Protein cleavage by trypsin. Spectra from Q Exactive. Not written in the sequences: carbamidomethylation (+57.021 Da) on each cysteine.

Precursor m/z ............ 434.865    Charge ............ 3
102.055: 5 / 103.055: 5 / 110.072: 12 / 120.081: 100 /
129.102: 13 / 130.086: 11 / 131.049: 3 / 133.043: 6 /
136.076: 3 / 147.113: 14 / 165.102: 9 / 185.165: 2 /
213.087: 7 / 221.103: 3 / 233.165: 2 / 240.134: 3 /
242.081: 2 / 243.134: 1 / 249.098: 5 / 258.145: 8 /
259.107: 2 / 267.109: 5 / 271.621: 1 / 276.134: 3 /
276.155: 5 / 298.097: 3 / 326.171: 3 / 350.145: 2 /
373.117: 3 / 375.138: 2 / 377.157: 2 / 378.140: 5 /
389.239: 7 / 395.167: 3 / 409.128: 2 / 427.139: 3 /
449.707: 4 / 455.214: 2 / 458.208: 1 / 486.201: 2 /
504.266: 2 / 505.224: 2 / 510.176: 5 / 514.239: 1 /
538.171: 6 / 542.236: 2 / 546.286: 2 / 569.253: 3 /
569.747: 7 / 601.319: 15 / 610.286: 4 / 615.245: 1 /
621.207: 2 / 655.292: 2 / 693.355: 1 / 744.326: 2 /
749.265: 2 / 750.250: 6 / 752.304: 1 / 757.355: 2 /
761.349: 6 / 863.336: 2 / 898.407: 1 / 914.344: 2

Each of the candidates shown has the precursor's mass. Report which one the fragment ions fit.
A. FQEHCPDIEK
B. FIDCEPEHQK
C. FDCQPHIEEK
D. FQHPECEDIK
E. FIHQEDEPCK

A, which is FQEHCPDIEK. Count of matched b and y ions: 12 for A, 1 for B, 2 for C, 4 for D and 1 for E.

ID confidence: confident, 99%
Peaks accounted for:
imm(F)	120.081
y(5)	601.319
y(1)	147.113
y(1)-H2O	129.102
imm(H)	110.072
y(1)-NH3	130.086
y(2)-H2O	258.145
y(9)-NH3(2+)	569.747
internal-PD	213.087
y(3)	389.239
imm(C(cam))	133.043
y(6)	761.349
internal-EH	267.109
imm(E)	102.055
internal-HCPD	510.176
internal-EH-H2O	249.098
y(2)	276.155
y(7)(2+)	449.707
internal-QEH	395.167
internal-CPD	373.117
y(9)-H2O(2+)	569.253
internal-EHC	427.139
internal-HC	298.097
b(2)	276.134
internal-PDI	326.171
internal-PDIE	455.214
b(2)-NH3	259.107
y(4)	504.266
internal-EHC-H2O	409.128
internal-QEH-H2O	377.157
y(8)-H2O(2+)	505.224
b(4)	542.236
internal-CPDI	486.201
b(7)	914.344
y(6)-NH3	744.326
b(4)(2+)	271.621
a(4)	514.239
internal-IE	243.134
y(7)	898.407